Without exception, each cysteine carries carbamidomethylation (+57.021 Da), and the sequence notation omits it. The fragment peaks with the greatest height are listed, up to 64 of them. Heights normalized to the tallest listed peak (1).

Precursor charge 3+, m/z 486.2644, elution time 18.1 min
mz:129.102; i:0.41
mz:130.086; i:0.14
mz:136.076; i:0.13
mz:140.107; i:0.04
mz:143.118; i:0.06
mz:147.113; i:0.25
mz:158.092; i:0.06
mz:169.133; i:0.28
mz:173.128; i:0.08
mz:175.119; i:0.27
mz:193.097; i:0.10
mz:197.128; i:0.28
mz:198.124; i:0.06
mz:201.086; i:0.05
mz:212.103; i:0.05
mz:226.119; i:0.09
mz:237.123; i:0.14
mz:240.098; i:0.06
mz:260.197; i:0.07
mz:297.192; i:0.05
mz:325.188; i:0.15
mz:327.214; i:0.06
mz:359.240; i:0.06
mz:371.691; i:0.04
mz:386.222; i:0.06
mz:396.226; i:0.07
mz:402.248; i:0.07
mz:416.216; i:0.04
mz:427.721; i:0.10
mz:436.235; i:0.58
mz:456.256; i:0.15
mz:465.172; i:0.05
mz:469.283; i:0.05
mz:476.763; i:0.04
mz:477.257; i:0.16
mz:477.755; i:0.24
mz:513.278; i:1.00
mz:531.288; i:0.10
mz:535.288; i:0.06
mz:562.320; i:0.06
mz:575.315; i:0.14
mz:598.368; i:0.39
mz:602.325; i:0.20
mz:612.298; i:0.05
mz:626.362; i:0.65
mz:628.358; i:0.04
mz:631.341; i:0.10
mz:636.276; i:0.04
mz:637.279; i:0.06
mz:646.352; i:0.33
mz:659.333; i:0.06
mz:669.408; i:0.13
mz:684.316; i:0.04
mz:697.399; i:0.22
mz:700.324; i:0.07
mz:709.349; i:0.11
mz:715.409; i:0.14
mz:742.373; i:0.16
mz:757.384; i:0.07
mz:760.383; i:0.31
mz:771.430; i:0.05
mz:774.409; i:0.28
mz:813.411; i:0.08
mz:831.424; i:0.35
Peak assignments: 147.113 is y1+, 260.197 is y2+, 562.320 is y6+, 631.341 is y7+, 760.383 is y8+, 831.424 is y9+, 416.216 is y9++, 327.214 is b3+, 456.256 is b4+, 513.278 is b5+, 626.362 is b6+, 697.399 is b7+, 129.102 is y1-H2O+, 130.086 is y1-NH3+, 742.373 is y8-H2O+, 371.691 is y8-H2O++, 813.411 is y9-H2O+, 598.368 is a6+, 669.408 is a7+
Putative peptide: RAVEGLAES(-18.01)GGSTLK (possible, 60%) or RAVEGLAE(-18.01)SGGSTLK (unlikely, 15%) or RAVEGLAESGGST(-18.01)LK (unlikely, 10%) or RAVEGLAESGGS(-18.01)TLK (unlikely, 5%)
Positional isomers that this scan does not fully resolve.
Species: Homo sapiens
Precursor neutral mass: 1455.771 Da

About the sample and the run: The sample was obtained from Homo sapiens. Peptides were generated by digestion with trypsin. MS2 spectra: HCD, acquired on Orbitrap Exploris 480.